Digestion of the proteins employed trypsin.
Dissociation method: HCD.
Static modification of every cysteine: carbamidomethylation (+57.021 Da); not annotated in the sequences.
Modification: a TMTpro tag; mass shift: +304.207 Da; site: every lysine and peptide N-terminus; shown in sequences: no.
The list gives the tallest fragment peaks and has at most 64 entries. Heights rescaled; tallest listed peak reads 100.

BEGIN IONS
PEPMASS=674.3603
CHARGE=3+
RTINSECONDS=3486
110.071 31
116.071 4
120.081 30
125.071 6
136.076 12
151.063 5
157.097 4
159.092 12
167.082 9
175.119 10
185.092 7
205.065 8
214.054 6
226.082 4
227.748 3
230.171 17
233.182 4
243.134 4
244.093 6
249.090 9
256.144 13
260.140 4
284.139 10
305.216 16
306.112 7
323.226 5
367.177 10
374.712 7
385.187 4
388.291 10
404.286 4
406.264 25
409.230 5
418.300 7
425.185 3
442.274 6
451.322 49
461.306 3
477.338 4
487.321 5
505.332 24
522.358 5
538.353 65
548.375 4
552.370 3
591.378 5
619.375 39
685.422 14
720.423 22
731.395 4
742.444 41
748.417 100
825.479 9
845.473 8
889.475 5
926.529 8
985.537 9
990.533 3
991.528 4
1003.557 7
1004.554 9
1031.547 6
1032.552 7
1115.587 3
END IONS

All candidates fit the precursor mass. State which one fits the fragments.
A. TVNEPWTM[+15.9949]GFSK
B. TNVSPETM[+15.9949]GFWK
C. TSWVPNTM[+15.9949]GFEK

Choice A, TVNEPWTM[+15.9949]GFSK. Count of matched b and y ions: 12 for A, 3 for B and 3 for C.

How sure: 99%
Peaks accounted for: y1 +K at 451.322, y2 +S at 538.353, y3 +F at 685.422, y4 +G at 742.444, y5 +M[+15.9949] at 889.475, y6 +T at 990.533, b1 +T at 406.264, b2 +V at 505.332, b3 +N at 619.375, b4 +E at 748.417, b5 +P at 845.473, b6 +W at 1031.547, y5-CH4SO at 825.479, y6-CH4SO at 926.529, b2-H2O at 487.321, b4-NH3 at 731.395, a2 at 477.338, a3 at 591.378, a4 at 720.423, a6 at 1003.557, int. M[+15.9949]G at 205.065, int. NE-H2O at 226.082, int. NE at 244.093, int. TM[+15.9949] at 249.090, int. PW-CO at 256.144, int. PW at 284.139, int. TM[+15.9949]G at 306.112, int. PWT-H2O at 367.177, int. PWT at 385.187, F immonium at 120.081, W immonium at 159.092, cleaved tag at 305.216, b6 13C at 1032.552